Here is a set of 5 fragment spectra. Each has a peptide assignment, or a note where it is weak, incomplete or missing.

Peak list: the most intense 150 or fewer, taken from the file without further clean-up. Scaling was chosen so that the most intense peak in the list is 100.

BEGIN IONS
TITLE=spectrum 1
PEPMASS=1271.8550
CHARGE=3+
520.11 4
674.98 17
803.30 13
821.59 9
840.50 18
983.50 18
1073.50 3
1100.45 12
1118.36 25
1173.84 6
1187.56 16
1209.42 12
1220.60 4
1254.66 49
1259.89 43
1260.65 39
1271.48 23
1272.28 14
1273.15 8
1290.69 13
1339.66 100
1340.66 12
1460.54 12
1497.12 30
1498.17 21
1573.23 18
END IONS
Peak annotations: -
Possible peptides: no confident match

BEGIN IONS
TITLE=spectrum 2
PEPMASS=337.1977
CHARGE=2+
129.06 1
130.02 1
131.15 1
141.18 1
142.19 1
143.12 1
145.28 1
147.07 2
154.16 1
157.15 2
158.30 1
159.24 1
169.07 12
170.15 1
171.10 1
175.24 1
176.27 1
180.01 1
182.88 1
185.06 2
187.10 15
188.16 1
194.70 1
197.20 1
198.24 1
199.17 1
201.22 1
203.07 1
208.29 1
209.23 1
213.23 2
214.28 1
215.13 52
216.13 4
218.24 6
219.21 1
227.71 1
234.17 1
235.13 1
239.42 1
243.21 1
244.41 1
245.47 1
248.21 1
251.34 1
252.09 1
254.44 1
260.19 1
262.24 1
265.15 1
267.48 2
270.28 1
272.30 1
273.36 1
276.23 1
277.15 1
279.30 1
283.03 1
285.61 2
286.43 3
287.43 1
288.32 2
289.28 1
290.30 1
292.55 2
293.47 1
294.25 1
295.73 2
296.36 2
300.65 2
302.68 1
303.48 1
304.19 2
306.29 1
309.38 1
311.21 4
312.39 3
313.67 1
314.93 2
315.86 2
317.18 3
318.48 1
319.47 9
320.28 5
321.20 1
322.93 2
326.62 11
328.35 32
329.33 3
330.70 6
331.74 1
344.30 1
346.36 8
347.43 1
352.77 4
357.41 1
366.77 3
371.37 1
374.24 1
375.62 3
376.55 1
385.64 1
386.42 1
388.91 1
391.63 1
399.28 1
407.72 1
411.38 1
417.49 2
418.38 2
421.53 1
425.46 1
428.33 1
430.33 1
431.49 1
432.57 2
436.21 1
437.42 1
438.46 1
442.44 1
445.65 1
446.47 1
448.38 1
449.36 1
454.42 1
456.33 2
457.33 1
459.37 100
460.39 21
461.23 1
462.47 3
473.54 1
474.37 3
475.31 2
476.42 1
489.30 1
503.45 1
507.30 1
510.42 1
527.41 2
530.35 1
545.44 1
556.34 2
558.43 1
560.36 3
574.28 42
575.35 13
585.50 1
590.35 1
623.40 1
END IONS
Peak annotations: -
Possible peptides: unknown

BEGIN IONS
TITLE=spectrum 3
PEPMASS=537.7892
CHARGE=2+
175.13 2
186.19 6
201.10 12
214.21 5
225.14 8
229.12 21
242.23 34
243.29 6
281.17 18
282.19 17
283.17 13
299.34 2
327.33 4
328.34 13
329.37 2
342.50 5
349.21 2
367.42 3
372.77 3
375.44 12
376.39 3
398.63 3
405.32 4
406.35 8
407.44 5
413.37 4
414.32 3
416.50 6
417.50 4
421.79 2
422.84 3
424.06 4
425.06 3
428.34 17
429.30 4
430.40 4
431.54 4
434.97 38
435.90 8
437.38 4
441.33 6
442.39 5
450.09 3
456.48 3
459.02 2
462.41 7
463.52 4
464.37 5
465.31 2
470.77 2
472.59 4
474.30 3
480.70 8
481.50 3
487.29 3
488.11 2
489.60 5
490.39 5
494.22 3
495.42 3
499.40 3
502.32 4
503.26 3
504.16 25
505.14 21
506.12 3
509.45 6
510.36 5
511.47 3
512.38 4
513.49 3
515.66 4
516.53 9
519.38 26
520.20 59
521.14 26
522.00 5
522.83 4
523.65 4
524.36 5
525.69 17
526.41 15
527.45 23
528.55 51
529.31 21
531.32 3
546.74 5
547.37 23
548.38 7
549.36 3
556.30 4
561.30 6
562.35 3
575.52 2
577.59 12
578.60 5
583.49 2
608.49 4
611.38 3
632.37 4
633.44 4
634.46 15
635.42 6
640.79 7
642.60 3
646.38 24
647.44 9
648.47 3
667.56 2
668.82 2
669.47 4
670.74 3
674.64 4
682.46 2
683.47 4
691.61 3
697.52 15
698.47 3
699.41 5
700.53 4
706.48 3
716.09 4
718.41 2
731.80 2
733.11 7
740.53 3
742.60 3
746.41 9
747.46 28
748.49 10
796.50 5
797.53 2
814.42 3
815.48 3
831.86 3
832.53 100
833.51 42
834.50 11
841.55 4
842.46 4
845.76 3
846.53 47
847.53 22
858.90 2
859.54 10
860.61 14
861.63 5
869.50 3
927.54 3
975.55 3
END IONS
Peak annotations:
201.10 a2
229.12 b2
328.34 b3
349.21 y3
406.35 y4
413.37 a4
441.33 b4
519.38 y5
528.55 prec-H2O 2+
556.30 b5
634.46 y6
635.42 y6 13C
669.47 b6
747.46 y7
748.49 y7 13C
841.55 b8
846.53 y8
847.53 y8 13C
975.55 y9
Possible peptides: {"VEVLDIGDSK": "fair, 65%"}

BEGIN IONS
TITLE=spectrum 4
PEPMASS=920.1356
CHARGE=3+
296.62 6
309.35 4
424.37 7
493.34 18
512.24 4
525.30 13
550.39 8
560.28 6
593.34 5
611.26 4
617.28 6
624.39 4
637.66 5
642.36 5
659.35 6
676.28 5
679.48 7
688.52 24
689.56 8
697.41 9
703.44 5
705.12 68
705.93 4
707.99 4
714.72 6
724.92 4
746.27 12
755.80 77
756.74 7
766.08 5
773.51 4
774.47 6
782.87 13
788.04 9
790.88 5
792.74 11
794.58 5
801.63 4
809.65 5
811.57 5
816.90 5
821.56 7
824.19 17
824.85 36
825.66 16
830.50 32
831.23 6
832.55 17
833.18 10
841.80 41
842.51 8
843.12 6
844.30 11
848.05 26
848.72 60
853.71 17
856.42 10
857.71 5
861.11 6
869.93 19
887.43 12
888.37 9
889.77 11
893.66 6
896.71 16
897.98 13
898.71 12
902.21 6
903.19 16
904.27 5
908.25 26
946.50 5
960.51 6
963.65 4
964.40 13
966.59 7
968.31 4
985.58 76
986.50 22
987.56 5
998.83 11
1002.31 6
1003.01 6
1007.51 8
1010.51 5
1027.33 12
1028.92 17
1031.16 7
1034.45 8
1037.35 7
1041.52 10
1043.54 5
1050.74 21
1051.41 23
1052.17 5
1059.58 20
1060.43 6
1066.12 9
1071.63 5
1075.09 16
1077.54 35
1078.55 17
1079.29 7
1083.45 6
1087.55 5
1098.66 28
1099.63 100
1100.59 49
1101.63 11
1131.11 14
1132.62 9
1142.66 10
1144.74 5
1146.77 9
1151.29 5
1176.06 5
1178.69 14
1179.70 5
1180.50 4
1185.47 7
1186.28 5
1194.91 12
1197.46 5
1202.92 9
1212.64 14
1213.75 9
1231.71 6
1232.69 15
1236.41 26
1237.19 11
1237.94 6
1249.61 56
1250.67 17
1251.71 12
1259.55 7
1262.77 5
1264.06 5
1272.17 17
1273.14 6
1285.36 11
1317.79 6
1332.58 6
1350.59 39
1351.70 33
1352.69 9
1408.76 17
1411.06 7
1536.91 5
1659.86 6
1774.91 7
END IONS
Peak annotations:
493.34 y9 2+
617.28 y5
642.36 b7-NH3
659.35 b7
688.52 y6
689.56 y6 13C
705.12 y13 2+
755.80 y14 2+
801.63 y7
830.50 b17 2+
832.55 y16-H2O 2+
841.80 y16 2+
887.43 b18 2+
897.98 y17 2+
946.50 b10-H2O
963.65 y18 2+
964.40 b10
985.58 y9
986.50 y9 13C
1007.51 y19 2+
1050.74 y20 2+
1059.58 b11-H2O
1060.43 b11-H2O 13C
1071.63 b22 2+
1077.54 b11
1078.55 b11 13C
1099.63 y10
1100.59 y10 13C
1178.69 b12
1179.70 b12 13C
1212.64 y11
1213.75 y11 13C
1249.61 b13
1250.67 b13 13C
1285.36 y25-H2O 2+
1350.59 b14
1351.70 b14 13C
1408.76 y13
1659.86 b17
Possible peptides: {"GNAESSLSSMITATPVINPSLANLQDK": "firm, 99%"}
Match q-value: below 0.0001

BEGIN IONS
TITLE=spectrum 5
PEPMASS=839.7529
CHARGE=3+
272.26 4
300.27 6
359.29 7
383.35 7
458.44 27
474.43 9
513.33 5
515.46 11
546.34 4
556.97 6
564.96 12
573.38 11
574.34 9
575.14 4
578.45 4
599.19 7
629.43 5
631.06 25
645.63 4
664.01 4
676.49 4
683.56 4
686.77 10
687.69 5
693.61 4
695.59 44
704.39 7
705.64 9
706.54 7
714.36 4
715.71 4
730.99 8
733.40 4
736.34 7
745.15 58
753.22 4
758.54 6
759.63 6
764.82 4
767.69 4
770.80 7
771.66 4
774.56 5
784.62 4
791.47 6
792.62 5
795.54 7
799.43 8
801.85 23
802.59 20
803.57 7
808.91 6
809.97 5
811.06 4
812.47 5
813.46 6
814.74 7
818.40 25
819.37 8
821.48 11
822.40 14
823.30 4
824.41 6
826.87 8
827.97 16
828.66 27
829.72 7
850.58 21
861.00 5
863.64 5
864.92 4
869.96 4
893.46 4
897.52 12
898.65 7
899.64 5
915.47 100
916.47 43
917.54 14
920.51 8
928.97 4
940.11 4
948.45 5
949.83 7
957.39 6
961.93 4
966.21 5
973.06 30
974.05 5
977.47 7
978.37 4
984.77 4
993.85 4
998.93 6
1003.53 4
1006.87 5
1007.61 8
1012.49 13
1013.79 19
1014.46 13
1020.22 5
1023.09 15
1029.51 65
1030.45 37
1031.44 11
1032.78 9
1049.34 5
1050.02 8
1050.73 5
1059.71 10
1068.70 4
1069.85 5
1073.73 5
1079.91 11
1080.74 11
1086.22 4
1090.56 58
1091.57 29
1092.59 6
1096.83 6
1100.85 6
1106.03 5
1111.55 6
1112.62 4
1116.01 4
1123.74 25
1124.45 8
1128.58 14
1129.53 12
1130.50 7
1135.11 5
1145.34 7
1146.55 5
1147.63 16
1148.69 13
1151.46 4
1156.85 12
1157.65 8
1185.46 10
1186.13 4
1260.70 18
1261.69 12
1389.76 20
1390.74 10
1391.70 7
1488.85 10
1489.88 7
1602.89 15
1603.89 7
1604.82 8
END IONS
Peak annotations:
272.26 y2
359.29 y3
383.35 b4
458.44 y8 2+
515.46 y9 2+
564.96 y10 2+
573.38 y5
629.43 y11 2+
631.06 b12 2+
695.59 b13 2+
704.39 y6
714.36 y13 2+
745.15 b14 2+
791.47 b7
799.43 y15 2+
801.85 b15 2+
818.40 y7
819.37 y7 13C
850.58 b16 2+
897.52 y8-H2O
898.65 y8-H2O 13C
915.47 y8
916.47 y8 13C
920.51 b8
973.06 b18 2+
977.47 b9
978.37 b9 13C
1012.49 y9-NH3
1029.51 y9
1030.45 y9 13C
1079.91 b20 2+
1090.56 b10
1091.57 b10 13C
1111.55 y10-NH3
1112.62 y10-NH3 13C
1123.74 b21 2+
1128.58 y10
1129.53 y10 13C
1147.63 b11
1148.69 b11 13C
1260.70 b12
1261.69 b12 13C
1389.76 b13
1390.74 b13 13C
1488.85 b14
1489.88 b14 13C
1602.89 b15
1603.89 b15 13C
Possible peptides: {"IGIVNFM(ox)EGIGLEVNPNMVDSPR": "firm, 99%"}
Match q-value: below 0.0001

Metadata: Species in the dataset: Bathymodiolus thermophilus and Bathymodiolus azoricus. Experimental condition: material: gill tissue. Proteolysis: trypsin. MS2 resolution: low (0.5 m/z tolerance).